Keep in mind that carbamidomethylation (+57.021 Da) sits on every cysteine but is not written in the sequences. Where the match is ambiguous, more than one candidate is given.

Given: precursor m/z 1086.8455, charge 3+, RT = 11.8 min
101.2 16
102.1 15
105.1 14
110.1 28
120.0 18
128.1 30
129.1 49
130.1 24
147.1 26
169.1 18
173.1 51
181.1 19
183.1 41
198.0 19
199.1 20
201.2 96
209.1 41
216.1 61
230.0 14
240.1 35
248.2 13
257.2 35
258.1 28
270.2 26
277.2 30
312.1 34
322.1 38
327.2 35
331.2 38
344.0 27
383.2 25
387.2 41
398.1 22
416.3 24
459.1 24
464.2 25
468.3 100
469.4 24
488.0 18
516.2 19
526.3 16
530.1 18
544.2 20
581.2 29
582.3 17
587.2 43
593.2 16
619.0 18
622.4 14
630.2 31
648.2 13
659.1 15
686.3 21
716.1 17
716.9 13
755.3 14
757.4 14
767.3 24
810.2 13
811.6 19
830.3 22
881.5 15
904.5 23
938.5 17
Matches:
* VTSQQFEAEAADEKDVVDNDEGNWLHAIK	probable
Modified residues: none | Formula: C140H212N38O52 | Theoretical neutral mass: 3257.5113 Da | Matched intensity: 37% | Bond coverage: 10 of 28 | Observed mass: 3257.515 Da | Residues whose order the peaks leave open: V1-T2, S3-Q4, F6-E21, A27-I28
Labelled peaks: 110.1 -> imm(H), 120.0 -> imm(F), 129.1 -> y1-H2O, 147.1 -> y1, 173.1 -> a2, 183.1 -> b2-H2O, 201.2 -> b2, 270.2 -> b3-H2O, 331.2 -> y3, 416.3 -> b4, 468.3 -> y4, 469.4 -> y4 M+1, 526.3 -> b5-H2O, 544.2 -> b5, 581.2 -> y5, 767.3 -> y6, 881.5 -> y7, 938.5 -> y8

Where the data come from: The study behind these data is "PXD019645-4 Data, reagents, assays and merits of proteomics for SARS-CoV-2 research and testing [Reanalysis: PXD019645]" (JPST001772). Digestion protease: trypsin. Measurements were performed with Orbitrap Fusion Lumos as the instrument. Fragment m/z values are accurate only to about 0.5.